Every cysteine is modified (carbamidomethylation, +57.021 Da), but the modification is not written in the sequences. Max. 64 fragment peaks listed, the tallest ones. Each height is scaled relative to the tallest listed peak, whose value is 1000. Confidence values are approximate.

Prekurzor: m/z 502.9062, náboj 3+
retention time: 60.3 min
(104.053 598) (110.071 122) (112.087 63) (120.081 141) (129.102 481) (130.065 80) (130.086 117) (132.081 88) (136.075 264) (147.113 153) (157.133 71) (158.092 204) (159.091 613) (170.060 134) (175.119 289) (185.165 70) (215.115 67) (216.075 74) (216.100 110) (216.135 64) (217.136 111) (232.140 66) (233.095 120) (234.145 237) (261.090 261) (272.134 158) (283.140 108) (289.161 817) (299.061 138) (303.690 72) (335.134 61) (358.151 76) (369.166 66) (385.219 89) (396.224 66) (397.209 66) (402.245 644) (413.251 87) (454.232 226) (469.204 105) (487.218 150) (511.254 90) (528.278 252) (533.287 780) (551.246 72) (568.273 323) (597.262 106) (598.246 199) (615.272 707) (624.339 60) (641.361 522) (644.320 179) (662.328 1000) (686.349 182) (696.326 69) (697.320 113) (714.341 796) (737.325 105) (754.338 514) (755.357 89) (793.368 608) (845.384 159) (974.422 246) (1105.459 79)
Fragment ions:
imm M	104.053
imm R-NH3	112.087
y1-NH3	158.092
y1	175.119
y2-NH3	215.115
y2	232.140
internal-ME-CO	233.095
internal-ME	261.090
y3-NH3	272.134
y3	289.161
y4-NH3	385.219
y4	402.245
b5-H2O	469.204
b5	487.218
y5	533.287
b6-H2O	597.262
b6-NH3	598.246
b6	615.272
y6-H2O	644.320
y6	662.328
a7	686.349
b7-H2O	696.326
b7-NH3	697.320
b7	714.341
y7	793.368
b8	845.384
b9	974.422
b10	1105.459
Candidates:
1) KGEGDQVMEMLGGR | 0.99
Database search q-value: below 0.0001 | Protein: GMP synthase [glutamine-hydrolyzing] (guaA, Q8DU81) | Position in protein: 262-275 | Neutral mass: 1505.697 Da
Looks chimeric with: NGKIDLIWNGYSK [z=3] - y1 147.113, y2 234.145, y3 397.209, b4 413.251, y4 454.232, b5 528.278, y5 568.273, b6 641.361

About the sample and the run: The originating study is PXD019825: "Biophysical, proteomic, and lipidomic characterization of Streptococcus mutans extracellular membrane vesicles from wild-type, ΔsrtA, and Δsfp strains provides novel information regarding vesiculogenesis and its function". The sample material stems from Streptococcus mutans serotype C. Sample conditions: material: cytoplasmic membrane; medium: Terleckyj defined medium; genotype: wild type. The peptides come from proteins digested with trypsin. The measurements were made on Q Exactive HF.